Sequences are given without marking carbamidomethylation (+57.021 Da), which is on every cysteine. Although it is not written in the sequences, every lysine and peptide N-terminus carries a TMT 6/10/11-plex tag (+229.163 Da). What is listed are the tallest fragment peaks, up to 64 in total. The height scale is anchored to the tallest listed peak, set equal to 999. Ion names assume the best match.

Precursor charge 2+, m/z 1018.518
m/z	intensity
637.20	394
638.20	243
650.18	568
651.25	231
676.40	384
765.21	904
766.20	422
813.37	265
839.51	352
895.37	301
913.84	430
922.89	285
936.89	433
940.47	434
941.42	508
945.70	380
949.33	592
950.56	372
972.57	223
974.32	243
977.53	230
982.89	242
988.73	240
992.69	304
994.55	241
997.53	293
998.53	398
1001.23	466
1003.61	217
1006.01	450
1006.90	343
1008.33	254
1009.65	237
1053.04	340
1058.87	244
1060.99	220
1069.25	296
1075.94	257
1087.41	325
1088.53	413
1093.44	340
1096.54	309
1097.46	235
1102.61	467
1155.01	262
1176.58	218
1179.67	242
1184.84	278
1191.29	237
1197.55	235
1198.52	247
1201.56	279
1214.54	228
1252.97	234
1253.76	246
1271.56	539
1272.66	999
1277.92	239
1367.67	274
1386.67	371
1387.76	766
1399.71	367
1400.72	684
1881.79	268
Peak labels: b5+ 765.21, b7+ 949.33, b4+ 650.18, y8+ 1271.56, y5+ 940.47, b5+ isotope 766.20, y3+ 676.40, y9+ 1386.67, y4+ 839.51, y6+ 1087.41, b8+ 1096.54, precursor-H2O++ 1009.65, b8+ isotope 1097.46, b9+ 1197.55, b4+ isotope 651.25
Suggested sequence: SMSDDALFTYWNK
How sure: 0.99
Calculated mass: 2035.0127 Da
Matched intensity: 27%
Source protein: Dedicator of cytokinesis protein 9 (DOCK9, Q9BZ29)
Location: 1313-1325

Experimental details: The sample material stems from Homo sapiens. The protease here was trypsin. Fragmentation: CID; instrument: Orbitrap Fusion. Fragments were measured at unit resolution, so match them within 0.5 m/z.